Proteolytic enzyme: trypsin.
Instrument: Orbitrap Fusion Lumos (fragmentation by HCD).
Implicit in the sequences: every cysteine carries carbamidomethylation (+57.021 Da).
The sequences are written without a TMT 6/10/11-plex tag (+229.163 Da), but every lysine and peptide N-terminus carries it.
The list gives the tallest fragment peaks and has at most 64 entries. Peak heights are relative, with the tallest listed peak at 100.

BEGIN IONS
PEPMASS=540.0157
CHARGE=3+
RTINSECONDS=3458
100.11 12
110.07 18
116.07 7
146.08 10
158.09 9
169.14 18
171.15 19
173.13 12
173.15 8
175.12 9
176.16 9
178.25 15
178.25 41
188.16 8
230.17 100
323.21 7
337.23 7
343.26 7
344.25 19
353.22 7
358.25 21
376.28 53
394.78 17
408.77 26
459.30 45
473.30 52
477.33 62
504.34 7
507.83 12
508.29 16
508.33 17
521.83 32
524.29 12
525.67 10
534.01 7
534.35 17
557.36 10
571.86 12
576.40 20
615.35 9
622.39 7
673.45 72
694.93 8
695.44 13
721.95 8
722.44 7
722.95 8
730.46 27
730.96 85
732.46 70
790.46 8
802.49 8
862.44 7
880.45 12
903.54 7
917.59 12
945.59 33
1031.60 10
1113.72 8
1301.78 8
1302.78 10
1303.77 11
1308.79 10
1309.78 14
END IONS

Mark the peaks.
y1+ +K at 376.28, y2+ +T at 477.33, y3+ +V at 576.40, y4+ +P at 673.45, y4++ at 337.23, y5+ +E at 802.49, y6+ +T at 903.54, y8+ +GA at 1031.60, b3++ +KGA at 358.25, b4++ +T at 408.77, b5+ +E at 945.59, b5++ at 473.30, b6++ +P at 521.83, a5+ at 917.59, precursor-H2O+++ at 534.01, tag ion at 230.17

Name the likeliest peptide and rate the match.
KGATEPVTK
Assignment confidence: 99%

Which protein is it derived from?
Large ribosomal subunit protein uL22 (rplV, B8G1X1), residues 42 to 50.